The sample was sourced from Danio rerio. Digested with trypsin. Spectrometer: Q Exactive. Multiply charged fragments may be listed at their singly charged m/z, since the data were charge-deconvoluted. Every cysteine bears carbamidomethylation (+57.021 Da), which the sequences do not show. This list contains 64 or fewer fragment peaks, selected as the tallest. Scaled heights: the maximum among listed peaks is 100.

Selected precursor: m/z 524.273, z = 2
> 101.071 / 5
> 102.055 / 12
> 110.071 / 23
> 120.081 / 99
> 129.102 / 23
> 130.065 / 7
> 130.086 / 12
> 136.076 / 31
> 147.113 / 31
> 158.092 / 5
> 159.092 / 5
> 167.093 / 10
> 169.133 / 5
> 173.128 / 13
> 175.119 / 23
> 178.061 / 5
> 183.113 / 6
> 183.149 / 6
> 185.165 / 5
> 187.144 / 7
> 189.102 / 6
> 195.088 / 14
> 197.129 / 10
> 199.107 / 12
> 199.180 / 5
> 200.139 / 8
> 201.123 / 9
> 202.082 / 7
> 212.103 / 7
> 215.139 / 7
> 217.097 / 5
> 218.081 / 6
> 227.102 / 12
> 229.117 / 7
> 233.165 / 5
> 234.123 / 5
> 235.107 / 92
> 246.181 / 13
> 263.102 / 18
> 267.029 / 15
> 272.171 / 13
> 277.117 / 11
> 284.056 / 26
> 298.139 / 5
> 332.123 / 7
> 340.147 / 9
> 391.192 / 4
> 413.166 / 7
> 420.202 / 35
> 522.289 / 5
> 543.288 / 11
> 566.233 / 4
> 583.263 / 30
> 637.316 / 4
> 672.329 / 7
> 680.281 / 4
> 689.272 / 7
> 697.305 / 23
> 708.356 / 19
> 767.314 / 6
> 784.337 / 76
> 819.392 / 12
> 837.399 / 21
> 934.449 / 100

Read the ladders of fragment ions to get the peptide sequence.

The precursor is at m/z 524.273, its charge is 2+, and its neutral mass is 1046.531 Da.

y ions, from the C-terminus, starting at water plus a proton (19.018):
y1 147.113: +128.095 = K
y2 246.181: +99.068 = V
y4 522.289: +276.108 = perhaps E + F (order unknown)
y5 637.316: +115.027 = D
y6 708.356: +71.040 = A
y7 837.399: +129.043 = E
y8 934.449: +97.050 = P
What remains between the final y ion and the whole peptide (MH+)? 113.09 = L/I

From these steps alone: LPEAD{276.108}VK. Leu and Ile weigh the same, so both are written L.

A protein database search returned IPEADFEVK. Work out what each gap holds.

FE accounts for the 276.108 gap (calc. 276.111).
The whole peptide comes to 1046.528 Da, against 1046.531 measured.

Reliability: secure, 99%
Assignments: 102.06 = immonium E; 120.08 = immonium F; 129.10 = y1-H2O+; 130.09 = y1-NH3+; 147.11 = y1+; 183.15 = a2+; 246.18 = y2+; 298.14 = internal PEA; 413.17 = internal PEAD; 522.29 = y4+; 637.32 = y5+; 689.27 = internal PEADFE; 708.36 = y6+; 819.39 = y7-H2O+; 837.40 = y7+; 934.45 = y8+